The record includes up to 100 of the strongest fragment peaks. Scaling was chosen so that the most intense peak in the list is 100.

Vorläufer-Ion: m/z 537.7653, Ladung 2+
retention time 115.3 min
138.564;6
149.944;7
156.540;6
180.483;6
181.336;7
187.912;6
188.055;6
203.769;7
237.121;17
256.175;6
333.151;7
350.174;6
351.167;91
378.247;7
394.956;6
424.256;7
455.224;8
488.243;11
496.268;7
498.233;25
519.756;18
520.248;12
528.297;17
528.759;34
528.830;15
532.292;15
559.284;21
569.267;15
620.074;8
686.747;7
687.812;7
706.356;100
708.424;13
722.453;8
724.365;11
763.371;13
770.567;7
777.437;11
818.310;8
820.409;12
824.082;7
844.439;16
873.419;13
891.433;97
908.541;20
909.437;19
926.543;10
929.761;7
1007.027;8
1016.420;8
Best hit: ETFKAFGGAF (confidence 99%)
Modifications: none | Theoretical neutral mass: 1073.5182 Da | Error: -2.0 ppm | Explained intensity: 61% | Bonds covered: 6 of 9 | Protein: FYVE, RhoGEF and PH domain-containing protein 3 (FGD3, Q5JSP0) | Protein positions: 476-485 | Taxon: Homo sapiens | Order not fixed by the main ion series: E1-T2, F3-K4
Assigned peaks:
237.121 → y2
350.174 → a3
351.167 → y4
455.224 → b9^2
488.243 → b4-H2O
498.233 → y5
528.759 → precursor-H2O^2
559.284 → b5-H2O
569.267 → y6
706.356 → b6-H2O
724.365 → b6
763.371 → b7-H2O
820.409 → b8-H2O
844.439 → y8
891.433 → b9-H2O
909.437 → b9

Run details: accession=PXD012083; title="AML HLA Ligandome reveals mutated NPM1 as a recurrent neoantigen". Source organism: Homo sapiens. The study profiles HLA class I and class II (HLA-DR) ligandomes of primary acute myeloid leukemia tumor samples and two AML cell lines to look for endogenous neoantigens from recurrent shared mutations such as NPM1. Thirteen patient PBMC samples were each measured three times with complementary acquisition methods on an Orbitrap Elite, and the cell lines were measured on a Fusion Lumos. The sample: material: peripheral blood mononuclear cells; clinical group: acute myeloid leukemia; extract: HLA-bound peptides (immunoprecipitation). The peptides were analyzed without enzymatic digestion. For these spectra the fragmentation method was CID.